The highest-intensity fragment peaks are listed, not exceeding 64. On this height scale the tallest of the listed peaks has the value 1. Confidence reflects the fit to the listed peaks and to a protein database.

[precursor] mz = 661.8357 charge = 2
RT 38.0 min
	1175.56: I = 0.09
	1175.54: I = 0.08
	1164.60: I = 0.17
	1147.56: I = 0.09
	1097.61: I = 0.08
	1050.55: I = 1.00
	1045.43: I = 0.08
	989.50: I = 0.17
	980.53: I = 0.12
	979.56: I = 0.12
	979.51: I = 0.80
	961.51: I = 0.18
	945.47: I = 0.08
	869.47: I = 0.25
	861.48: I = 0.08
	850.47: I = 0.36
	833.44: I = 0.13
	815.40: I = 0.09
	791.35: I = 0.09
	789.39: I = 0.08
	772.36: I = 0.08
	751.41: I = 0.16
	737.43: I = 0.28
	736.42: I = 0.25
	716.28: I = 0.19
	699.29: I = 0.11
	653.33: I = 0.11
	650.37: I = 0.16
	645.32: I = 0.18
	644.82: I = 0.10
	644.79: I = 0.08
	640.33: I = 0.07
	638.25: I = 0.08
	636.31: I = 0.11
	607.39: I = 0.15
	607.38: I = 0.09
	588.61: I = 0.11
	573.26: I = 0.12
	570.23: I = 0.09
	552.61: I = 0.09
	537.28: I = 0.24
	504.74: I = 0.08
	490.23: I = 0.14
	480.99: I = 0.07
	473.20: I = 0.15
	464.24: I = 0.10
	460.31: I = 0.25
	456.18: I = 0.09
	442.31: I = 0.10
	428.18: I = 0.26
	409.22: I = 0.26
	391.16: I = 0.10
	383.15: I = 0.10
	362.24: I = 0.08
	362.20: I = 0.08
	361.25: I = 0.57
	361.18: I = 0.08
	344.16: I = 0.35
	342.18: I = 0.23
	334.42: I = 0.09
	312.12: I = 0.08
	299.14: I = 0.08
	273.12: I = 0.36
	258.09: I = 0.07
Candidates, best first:
#1 [+57.0215]-TNAENEFVTIK 90%
Theoretical neutral mass: 1321.6514 Da
Precursor mass error: +4.1 ppm
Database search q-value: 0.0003
From protein: Keratin, type II cytoskeletal 1 (KRT1, P04264)
Protein positions: 278-288
Residues the ladder does not order: T9-K11
Ion assignments:
| m/z | ion |
|---|---|
| 361.25 | y3 |
| 460.31 | y4 |
| 607.38 | y5 |
| 736.42 | y6 |
| 850.47 | y7 |
| 979.51 | y8 |
| 1050.55 | y9 |
| 1164.60 | y10 |
| 273.12 | b2 |
| 344.16 | b3 |
| 473.20 | b4 |
| 716.28 | b6 |
| 442.31 | y4-H2O |
| 833.44 | y7-NH3 |
| 961.51 | y8-H2O |
| 1147.56 | y10-NH3 |
| 456.18 | b4-NH3 |
| 653.33 | precursor-NH3++ |
| 490.23 | int. NEFV |

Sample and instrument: Origin (species): Homo sapiens. Sample details: strain: FreeStyle 293-F; material: cells; treatment: vehicle (DMSO); time: 10 min. Proteolysis was carried out with trypsin.